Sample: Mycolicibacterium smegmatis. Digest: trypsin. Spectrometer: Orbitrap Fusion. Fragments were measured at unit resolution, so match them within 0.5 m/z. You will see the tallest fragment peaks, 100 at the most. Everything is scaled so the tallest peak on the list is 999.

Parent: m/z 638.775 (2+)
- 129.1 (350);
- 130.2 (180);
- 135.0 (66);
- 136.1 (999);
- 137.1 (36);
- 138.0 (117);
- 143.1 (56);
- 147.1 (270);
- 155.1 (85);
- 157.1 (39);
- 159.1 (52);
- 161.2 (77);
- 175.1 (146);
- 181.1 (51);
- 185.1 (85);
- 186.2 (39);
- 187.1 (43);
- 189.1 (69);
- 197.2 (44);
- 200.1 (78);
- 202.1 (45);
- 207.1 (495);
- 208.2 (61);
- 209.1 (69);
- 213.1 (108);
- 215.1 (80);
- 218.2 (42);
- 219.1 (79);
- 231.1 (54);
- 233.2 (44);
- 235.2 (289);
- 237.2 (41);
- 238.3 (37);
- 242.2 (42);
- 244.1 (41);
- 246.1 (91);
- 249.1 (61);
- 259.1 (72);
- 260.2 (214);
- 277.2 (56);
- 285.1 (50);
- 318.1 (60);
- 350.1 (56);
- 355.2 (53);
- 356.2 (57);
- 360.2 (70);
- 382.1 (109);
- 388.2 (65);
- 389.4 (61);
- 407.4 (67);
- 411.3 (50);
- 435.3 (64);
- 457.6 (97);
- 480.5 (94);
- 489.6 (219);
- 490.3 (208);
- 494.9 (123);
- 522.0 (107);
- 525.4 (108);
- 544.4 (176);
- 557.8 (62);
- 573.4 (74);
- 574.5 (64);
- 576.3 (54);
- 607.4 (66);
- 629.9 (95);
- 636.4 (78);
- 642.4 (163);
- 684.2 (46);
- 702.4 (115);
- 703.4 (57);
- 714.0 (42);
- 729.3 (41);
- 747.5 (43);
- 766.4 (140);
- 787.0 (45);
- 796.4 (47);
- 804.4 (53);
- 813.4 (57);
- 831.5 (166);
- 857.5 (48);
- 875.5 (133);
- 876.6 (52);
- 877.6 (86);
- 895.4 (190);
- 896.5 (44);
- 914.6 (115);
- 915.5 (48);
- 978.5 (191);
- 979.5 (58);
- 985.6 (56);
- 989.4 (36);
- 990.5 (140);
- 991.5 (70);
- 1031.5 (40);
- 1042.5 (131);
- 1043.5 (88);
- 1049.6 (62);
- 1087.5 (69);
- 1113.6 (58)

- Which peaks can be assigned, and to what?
  129.1 = y1-18, 147.1 = y1, 207.1 = a2, 235.2 = b2, 242.2 = y2-18, 260.2 = y2, 382.1 = b3, 490.3 = y4, 522.0 = y8(2+), 629.9 = precursor-18(2+), 766.4 = y6, 895.4 = y7, 896.5 = y7 M+1, 1042.5 = y8, 1043.5 = y8 M+1, 1113.6 = y9

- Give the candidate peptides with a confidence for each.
  YAM(+15.99)EEM(+15.99)TELK
Estimated probability: 0.99

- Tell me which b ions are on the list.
  b2 and b3.